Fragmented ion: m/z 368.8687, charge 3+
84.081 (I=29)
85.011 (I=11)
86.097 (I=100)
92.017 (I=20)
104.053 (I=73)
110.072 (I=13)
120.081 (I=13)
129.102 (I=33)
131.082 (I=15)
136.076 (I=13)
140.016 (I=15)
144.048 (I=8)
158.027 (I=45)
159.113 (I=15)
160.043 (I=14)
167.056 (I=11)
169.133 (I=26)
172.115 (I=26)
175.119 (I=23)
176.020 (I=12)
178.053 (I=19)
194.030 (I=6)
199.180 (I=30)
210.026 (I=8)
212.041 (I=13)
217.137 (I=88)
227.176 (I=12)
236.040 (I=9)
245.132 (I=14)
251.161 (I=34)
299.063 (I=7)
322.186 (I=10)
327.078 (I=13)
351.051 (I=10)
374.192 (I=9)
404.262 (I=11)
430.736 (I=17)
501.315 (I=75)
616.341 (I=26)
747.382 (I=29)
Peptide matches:
* MLLMDPTKR | 0.99
PTMs: none | Formula: C47H85N13O13S2 | Calculated monoisotopic mass: 1103.5831 Da | Precursor error: +1.0 ppm | Cleavages seen: 6 of 8 | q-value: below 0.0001 | Neutral mass: 1103.584 Da | Order not fixed by the main ion series: M1-L2, T7-K8
Peak identities: 84.081 immonium K-NH3, 86.097 immonium L/I, 104.053 immonium M, 175.119 y1, 199.180 int(LL-CO), 217.137 a2, 227.176 int(LL), 245.132 b2, 251.161 y4^2+, 374.192 y6^2+, 404.262 y3, 430.736 y7^2+, 501.315 y4, 616.341 y5, 747.382 y6

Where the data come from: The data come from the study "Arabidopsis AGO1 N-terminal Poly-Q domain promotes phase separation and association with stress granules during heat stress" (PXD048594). Species sampled: Arabidopsis thaliana. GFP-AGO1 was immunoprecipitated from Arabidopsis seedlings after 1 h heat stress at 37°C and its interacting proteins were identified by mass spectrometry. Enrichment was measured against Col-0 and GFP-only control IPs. Cleaved with trypsin. For these measurements the instrument was Q Exactive Plus.